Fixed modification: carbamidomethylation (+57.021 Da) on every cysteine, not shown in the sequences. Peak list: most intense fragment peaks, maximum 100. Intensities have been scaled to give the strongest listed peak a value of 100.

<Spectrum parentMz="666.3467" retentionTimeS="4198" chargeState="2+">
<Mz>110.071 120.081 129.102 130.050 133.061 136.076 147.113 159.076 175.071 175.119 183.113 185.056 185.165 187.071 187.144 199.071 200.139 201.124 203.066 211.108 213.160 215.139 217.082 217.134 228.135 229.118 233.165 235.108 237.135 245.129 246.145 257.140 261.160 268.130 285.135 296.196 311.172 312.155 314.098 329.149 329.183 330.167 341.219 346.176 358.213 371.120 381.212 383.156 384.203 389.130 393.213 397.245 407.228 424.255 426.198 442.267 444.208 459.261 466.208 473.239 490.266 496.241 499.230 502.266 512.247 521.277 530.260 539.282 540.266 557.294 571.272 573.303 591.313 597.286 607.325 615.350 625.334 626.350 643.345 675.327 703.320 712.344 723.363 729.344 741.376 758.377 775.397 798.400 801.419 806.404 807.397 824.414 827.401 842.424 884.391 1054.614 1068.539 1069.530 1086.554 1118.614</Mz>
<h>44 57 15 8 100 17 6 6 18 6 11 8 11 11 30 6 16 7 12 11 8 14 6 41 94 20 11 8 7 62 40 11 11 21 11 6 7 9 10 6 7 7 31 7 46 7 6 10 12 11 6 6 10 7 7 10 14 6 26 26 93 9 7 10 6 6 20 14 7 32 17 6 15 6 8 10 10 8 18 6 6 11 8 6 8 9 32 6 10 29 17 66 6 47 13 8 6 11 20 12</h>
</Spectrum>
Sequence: INLTDPSTPFLN
Estimated confidence: 0.99
Mods: none; Calculated mass: 1330.6769 Da; Matched intensity: 66%; Bonds covered: 9 of 11
Peak annotations: 120.08 imm F | 133.06 y1 | 187.14 internal LT-28 | 199.07 internal TD-18 | 200.14 a2 | 211.11 b2-17 | 215.14 internal LT | 217.08 internal TD | 217.13 internal PF-28 | 228.14 b2 | 229.12 y2-17 | 233.17 internal FL-28 | 245.13 internal PF | 246.15 y2 | 261.16 internal FL | 311.17 internal NLT-18 | 312.16 internal LTD-18 | 329.18 internal NLT | 330.17 internal LTD | 341.22 b3 | 346.18 internal TPF | 358.21 internal PFL | 393.21 y3 | 424.26 b4-18 | 442.27 b4 | 444.21 internal NLTD | 459.26 internal TPFL | 473.24 y4-17 | 490.27 y4 | 530.26 internal PSTPF | 539.28 b5-18 | 540.27 b5-17 | 557.29 b5 | 573.30 y5-18 | 591.31 y5 | 643.35 internal PSTPFL | 723.36 b7-18 | 741.38 b7 | 758.38 y7-17 | 775.40 y7 | 824.41 b8-18 | 842.42 b8 | 1068.54 b10-18 | 1069.53 b10-17 | 1086.55 b10

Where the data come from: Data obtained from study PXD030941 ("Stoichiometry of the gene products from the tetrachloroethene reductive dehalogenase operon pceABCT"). Digestion enzyme: trypsin. Source instrument: Orbitrap Exploris 480.